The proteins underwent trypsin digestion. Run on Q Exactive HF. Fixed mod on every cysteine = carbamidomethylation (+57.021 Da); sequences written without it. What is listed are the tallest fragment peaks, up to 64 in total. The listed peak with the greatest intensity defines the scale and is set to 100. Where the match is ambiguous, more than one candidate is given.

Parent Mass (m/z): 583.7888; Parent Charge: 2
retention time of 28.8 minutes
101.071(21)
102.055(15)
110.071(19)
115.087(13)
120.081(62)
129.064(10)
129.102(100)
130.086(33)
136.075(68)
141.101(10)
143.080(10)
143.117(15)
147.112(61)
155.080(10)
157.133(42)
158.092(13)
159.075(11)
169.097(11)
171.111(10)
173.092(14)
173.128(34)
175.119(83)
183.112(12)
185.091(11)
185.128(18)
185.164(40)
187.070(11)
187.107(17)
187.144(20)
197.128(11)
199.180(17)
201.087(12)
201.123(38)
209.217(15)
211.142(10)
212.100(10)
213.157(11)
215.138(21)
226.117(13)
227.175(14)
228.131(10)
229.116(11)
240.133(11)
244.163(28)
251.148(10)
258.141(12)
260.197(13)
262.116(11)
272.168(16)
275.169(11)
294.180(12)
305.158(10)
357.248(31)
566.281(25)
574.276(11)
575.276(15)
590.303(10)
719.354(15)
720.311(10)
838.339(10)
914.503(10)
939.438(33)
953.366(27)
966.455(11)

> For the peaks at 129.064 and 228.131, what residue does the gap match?
Delta = 99.067; match: valine (V) (residue mass 99.068).

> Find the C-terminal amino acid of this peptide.
The residue is lysine (K).

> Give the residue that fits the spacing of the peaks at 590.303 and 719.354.
Gap of 129.051 observed, consistent with residue mass 129.043 for glutamine (Q) with deamidation.

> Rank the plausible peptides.
AGVGYQ[Deamidated]SIDGAK 99%

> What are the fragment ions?
y1-H2O+: 129.102
immonium Y: 136.075
y1+: 147.112
y2-NH3+: 201.123
y1-NH3+: 130.086
y9+: 939.438
a2+: 101.071
y7+: 719.354
precursor-NH3++: 575.276
y3-NH3+: 258.141
y3+: 275.169
b2+: 129.064
b3+: 228.131
y6+: 590.303

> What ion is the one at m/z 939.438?
Assignment for m/z 939.438: y9+, i.e. the last 9 residues (GYQSIDGAK), charge 1+.

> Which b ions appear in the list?
b2 and b3.

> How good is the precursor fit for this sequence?
The deviation from the calculated m/z of 583.7880 is +1.3 ppm.

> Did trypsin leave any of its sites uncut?
No site was missed.